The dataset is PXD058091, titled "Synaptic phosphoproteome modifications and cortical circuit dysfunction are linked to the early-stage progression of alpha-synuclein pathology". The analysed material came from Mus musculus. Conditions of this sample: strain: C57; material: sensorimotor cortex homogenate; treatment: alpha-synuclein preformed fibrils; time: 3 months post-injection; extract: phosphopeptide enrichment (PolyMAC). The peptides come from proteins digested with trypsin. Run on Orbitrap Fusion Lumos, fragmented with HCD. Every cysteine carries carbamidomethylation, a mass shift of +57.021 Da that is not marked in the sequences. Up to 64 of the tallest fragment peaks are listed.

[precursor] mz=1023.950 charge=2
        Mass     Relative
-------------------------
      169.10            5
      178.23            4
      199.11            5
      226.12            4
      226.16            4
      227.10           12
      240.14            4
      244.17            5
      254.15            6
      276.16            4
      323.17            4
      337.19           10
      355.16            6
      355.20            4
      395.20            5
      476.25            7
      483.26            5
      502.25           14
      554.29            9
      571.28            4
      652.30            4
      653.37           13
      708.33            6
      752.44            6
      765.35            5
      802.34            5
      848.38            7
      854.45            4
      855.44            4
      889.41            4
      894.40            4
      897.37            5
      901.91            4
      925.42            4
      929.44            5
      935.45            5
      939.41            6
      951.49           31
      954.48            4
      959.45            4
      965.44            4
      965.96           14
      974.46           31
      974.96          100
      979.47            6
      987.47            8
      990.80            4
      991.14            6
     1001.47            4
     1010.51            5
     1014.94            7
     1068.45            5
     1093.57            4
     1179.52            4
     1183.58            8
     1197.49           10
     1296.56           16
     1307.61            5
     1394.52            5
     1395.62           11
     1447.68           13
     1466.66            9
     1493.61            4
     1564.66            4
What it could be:
#1 PGVTQAVVEEHCAS(+79.97)PEEK - 99%
Molecular formula: C82H132N23O34PS
Intensity explained: 59%
Bonds covered: 10 of 17
Source protein: Microtubule-associated protein 1B (Map1b, P14873)
Precursor neutral mass: 2045.885 Da
Cleavage: one end was not made by the enzyme
Peaks accounted for: p-H3PO4++ = 974.96 | y11-H3PO4+ = 1296.56 | y4+ = 502.25 | b7+ = 653.37 | b14-H3PO4+ = 1447.68 | PE internal = 227.10 | y12-H3PO4+ = 1395.62 | y10-H3PO4+ = 1197.49 | b4-H2O+ = 337.19 | b6+ = 554.29 | y13-H3PO4+ = 1466.66 | y15-H3PO4++ = 848.38 | p-H2O++ = 1014.94 | b3+ = 254.15 | y8-H3PO4+ = 939.41 | b8+ = 752.44 | b12+ = 1307.61 | y7-H3PO4+ = 802.34 | PE-CO internal = 199.11 | y9-H3PO4+ = 1068.45 | y11+ = 1394.52 | b10+ = 1010.51 | y15++ = 897.37 | b5+ = 483.26 | b4+ = 355.20 | y12+ = 1493.61 | a3+ = 226.16 | y13+ = 1564.66 | y2+ = 276.16 | y5-H3PO4+ = 571.28 | b17-H3PO4++ = 901.91